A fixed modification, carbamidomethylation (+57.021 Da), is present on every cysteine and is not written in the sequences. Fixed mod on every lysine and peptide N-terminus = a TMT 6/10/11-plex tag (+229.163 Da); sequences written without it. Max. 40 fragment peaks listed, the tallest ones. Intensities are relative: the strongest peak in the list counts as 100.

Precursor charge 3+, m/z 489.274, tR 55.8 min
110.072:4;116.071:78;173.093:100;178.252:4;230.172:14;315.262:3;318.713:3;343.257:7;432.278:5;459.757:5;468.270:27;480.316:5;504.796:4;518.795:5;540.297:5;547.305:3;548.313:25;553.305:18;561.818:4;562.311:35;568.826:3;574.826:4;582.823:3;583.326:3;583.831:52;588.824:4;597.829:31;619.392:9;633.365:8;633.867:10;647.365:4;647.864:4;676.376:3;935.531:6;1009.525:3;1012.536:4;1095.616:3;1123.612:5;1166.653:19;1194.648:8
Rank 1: IHRPSDTSAVGP
Probability correct: 0.99
Runners-up: none close
Formula: C60[13C]4H105N18[15N]O20 | Bonds covered: 9 of 11
Ions assigned:
| m/z | ion |
|---|---|
| 110.072 | imm(H) |
| 116.071 | y1 |
| 173.093 | y2 |
| 230.172 | cleaved tag |
| 315.262 | a1 |
| 318.713 | b3++ |
| 343.257 | b1 |
| 459.757 | b6-NH3++ |
| 468.270 | b6++ |
| 480.316 | b2 |
| 518.795 | b7++ |
| 553.305 | b8-H2O++ |
| 562.311 | b8++ |
| 588.824 | b9-H2O++ |
| 597.829 | b9++ |
| 619.392 | b3-NH3 |
| 647.365 | b10++ |
| 647.864 | b10++ iso1 |
| 935.531 | b6 |
| 1095.616 | a8 |
| 1123.612 | b8 |
| 1166.653 | a9 |
| 1194.648 | b9 |

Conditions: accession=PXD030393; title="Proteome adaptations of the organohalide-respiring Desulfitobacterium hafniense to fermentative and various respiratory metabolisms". Source organism: Desulfitobacterium hafniense DCB-2. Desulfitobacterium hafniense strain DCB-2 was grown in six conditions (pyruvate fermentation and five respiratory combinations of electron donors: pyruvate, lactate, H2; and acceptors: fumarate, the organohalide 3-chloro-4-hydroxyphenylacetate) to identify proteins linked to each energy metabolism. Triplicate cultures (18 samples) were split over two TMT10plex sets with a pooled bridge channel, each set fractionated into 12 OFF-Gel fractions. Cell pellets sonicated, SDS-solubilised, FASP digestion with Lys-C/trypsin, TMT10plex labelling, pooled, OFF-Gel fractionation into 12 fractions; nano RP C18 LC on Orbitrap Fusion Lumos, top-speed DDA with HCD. Proteins were proteolysed with trypsin. Peptides were fragmented with HCD and the spectra were recorded on Orbitrap Fusion Lumos.